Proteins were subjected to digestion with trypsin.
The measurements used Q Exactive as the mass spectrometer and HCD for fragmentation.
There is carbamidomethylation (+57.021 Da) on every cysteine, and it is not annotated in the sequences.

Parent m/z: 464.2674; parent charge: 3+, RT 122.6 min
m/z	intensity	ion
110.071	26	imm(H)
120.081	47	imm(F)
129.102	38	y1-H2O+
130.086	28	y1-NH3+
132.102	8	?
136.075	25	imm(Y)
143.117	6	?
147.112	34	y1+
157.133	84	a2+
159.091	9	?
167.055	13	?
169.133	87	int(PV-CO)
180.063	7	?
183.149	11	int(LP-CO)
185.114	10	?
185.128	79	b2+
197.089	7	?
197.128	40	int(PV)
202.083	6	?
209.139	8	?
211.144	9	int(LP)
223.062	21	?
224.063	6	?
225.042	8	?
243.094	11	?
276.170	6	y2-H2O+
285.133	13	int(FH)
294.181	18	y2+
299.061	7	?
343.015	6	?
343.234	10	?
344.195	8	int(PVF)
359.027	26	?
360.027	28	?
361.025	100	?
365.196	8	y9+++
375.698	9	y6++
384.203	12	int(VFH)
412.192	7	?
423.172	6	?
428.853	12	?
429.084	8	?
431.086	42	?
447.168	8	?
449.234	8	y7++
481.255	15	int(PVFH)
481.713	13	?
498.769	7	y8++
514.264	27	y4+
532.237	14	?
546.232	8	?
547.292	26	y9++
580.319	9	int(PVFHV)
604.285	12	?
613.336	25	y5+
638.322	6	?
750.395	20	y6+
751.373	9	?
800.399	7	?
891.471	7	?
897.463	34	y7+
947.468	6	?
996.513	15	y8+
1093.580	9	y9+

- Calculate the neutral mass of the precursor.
  1389.780 Da, calculated as (m/z − 1.00728) × 3.

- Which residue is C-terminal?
  K (lysine).

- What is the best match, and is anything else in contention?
  LALPVFHVGYFK 99%